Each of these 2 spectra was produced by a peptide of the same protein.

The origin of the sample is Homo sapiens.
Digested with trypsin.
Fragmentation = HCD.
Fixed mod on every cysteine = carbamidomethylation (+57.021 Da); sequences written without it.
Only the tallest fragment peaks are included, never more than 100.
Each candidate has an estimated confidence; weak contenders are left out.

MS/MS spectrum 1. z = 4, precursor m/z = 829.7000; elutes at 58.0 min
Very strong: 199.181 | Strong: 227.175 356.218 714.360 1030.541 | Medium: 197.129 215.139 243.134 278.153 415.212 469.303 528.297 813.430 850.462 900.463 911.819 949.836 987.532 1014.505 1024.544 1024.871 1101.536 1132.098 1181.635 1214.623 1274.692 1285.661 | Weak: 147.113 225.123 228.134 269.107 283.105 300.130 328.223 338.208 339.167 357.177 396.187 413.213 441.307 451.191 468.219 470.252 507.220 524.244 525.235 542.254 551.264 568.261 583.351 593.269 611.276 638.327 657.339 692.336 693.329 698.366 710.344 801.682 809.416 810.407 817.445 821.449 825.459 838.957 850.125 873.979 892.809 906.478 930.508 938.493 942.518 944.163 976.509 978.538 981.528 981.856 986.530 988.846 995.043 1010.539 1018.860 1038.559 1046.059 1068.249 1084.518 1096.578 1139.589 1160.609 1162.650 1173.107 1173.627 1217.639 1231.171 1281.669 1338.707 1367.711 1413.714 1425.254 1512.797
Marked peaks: y1 at 147.113, y2 at 278.153, y3 at 415.212, y4 at 528.297, y5 at 657.339, y6 at 714.360, y7 at 813.430, y8 at 900.463, y9 at 1014.505, y10 at 1101.536, y11 at 1214.623, y12 at 1285.661, y13 at 1413.714, y14 at 1512.797, y18(2+) at 1010.539, y19(2+) at 1046.059, y20(2+) at 1096.578, y21(2+) at 1132.098, y22(2+) at 1181.635, y23(2+) at 1231.171, y24(2+) at 1274.692, y24(3+) at 850.125, y25(2+) at 1338.707, y25(3+) at 892.809, y26(3+) at 911.819, y27(3+) at 949.836, y28(3+) at 987.532, y29(3+) at 1030.541, b2 at 227.175, b3 at 356.218, b4 at 469.303, b5 at 583.351, y10-NH3 at 1084.518, y22-NH3(2+) at 1173.107, b3-H2O at 338.208, a2 at 199.181, a3 at 328.223, a4 at 441.307, IE-CO internal at 215.139, IE-H2O internal at 225.123, IN internal at 228.134, IE internal at 243.134, HM internal at 269.107, NGQ internal at 300.130, EIN-H2O internal at 339.167, EIN internal at 357.177, INGQ internal at 413.213, y24(3+) M+1 at 850.462
Rank 1: IIEINGQSVVATAHEKIVQALSNSVGEIHMK
Match confidence: 0.99
Other possibilities: none

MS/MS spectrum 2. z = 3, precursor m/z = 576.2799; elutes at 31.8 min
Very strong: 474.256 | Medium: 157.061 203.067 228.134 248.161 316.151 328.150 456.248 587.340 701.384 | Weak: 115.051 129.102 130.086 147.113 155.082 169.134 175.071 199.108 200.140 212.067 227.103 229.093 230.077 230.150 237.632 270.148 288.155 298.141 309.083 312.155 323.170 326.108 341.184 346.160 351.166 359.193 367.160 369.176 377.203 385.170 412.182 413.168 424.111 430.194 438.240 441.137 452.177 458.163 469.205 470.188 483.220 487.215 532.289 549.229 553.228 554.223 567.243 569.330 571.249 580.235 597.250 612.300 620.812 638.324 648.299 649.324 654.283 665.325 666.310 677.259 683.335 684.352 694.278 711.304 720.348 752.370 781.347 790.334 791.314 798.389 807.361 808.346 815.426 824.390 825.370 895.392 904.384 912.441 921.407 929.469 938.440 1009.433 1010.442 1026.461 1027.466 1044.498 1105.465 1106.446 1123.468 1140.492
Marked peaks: y1 at 147.113, y2 at 248.161, y3 at 377.203, y4 at 474.256, y4(2+) at 237.632, y5 at 587.340, y6 at 701.384, y7 at 815.426, y8 at 929.469, y9 at 1044.498, y11(2+) at 620.812, y12(2+) at 649.324, b2 at 203.067, b3 at 316.151, b4 at 430.194, b5 at 487.215, b7 at 683.335, b11 at 1140.492, y1-H2O at 129.102, y1-NH3 at 130.086, y2-H2O at 230.150, y3-H2O at 359.193, y4-H2O at 456.248, y5-H2O at 569.330, y6-NH3 at 684.352, y8-NH3 at 912.441, y9-NH3 at 1027.466, y11-NH3(2+) at 612.300, b3-H2O at 298.141, b4-H2O at 412.182, b4-NH3 at 413.168, b5-H2O at 469.205, b5-NH3 at 470.188, b6-NH3 at 567.243, b7-H2O at 665.325, b7-NH3 at 666.310, b11-NH3 at 1123.468, a2 at 175.071, a3 at 288.155, GP internal at 155.082, PE-CO internal at 199.108, LN-CO internal at 200.140, PE internal at 227.103, LN internal at 228.134, NN internal at 229.093, DN internal at 230.077, PVD internal at 312.155, PET internal at 328.150, GPVD internal at 369.176, DNNN internal at 458.163, PVDNNN internal at 654.283
Rank 1: SDLNGPVDNNNIPETK
Match confidence: 0.99
Other possibilities: none

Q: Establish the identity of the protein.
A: Amyloid-beta A4 precursor protein-binding family A member 2 (APBA2, Q99767).

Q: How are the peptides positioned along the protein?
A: SDLNGPVDNNNIPETK (331-346), IIEINGQSVVATAHEKIVQALSNSVGEIHMK (700-730).

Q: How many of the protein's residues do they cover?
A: 47 of 749 residues; coverage 6%.